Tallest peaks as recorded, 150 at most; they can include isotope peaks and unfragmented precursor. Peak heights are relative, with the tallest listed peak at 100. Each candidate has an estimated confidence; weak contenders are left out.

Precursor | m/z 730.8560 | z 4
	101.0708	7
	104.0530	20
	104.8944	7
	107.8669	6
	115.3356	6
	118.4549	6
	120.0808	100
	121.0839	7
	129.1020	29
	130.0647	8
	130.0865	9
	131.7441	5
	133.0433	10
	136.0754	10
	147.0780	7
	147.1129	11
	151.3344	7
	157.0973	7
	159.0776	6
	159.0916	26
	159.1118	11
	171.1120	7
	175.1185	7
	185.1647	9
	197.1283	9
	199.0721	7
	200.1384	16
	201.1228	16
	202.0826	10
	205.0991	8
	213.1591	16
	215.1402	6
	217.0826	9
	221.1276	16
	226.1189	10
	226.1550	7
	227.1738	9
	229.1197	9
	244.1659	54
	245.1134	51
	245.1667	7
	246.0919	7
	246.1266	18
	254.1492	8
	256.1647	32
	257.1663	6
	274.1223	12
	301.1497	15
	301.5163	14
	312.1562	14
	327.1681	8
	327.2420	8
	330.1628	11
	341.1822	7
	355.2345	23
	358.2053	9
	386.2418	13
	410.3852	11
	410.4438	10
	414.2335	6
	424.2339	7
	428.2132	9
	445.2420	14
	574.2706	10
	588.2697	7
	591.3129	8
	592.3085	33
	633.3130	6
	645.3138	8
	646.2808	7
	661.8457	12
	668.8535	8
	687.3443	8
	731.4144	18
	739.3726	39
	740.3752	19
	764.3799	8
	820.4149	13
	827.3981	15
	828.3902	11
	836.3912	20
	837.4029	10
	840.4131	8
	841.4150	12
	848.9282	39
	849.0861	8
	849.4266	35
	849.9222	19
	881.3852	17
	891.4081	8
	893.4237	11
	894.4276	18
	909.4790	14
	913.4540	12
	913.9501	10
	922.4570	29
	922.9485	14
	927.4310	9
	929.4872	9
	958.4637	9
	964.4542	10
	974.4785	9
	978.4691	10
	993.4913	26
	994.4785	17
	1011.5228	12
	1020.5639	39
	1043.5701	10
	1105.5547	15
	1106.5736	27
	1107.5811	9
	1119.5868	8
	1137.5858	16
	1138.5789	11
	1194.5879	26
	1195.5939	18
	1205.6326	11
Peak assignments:
104.0530: imm. M
120.0808: imm. F
121.0839: imm. F M+1
129.1020: y1-H2O
130.0865: y1-NH3
133.0433: imm. C(cam)
147.1129: y1
159.0776: internal GT
159.1118: a2
171.1120: internal LG
199.0721: internal TD-H2O
202.0826: internal SN
217.0826: internal TD
226.1550: y2-H2O
244.1659: y2
245.1667: y2 M+1
246.1266: internal IC(cam)-CO
274.1223: internal IC(cam)
301.1497: b3
341.1822: y3-NH3
358.2053: y3
386.2418: a4
414.2335: b4
428.2132: y4-NH3
445.2420: y4
574.2706: b5
592.3085: y5
661.8457: y12 2+
687.3443: b6
739.3726: y6
740.3752: y6 M+1
820.4149: y15 2+
827.3981: b8-H2O
828.3902: b8-NH3
836.3912: y23 3+
840.4131: y16-NH3 2+
848.9282: y16 2+
849.4266: y16 2+ M+1
849.9222: y16 2+ M+2
909.4790: y8
913.4540: y17-H2O 2+
913.9501: y17-H2O 2+ M+1
922.4570: y17 2+
958.4637: b9-H2O
964.4542: y18-NH3 2+
1119.5868: y10-H2O
1137.5858: y10
1194.5879: y11
1195.5939: y11 M+1
Peptide call: VSNIC(cam)LGTMTFGTTDKGPMGLFFSNPK
Confidence in the match: 0.99
PTMs: carbamidomethylation on C5
Precursor error: -0.7 ppm
Bond coverage: 17 of 26
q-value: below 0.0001
Precursor neutral mass: 2919.395 Da
Residues the ladder does not order: V1-N3, G7-T10, T13-D15, P18-M19, G20-L21

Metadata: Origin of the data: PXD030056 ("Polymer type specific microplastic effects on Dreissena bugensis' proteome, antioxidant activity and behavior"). This sample is of Dreissena rostriformis bugensis origin. Sample details: material: digestive gland. Digestion protease: trypsin. What were the spectra measured on? Q Exactive HF-X.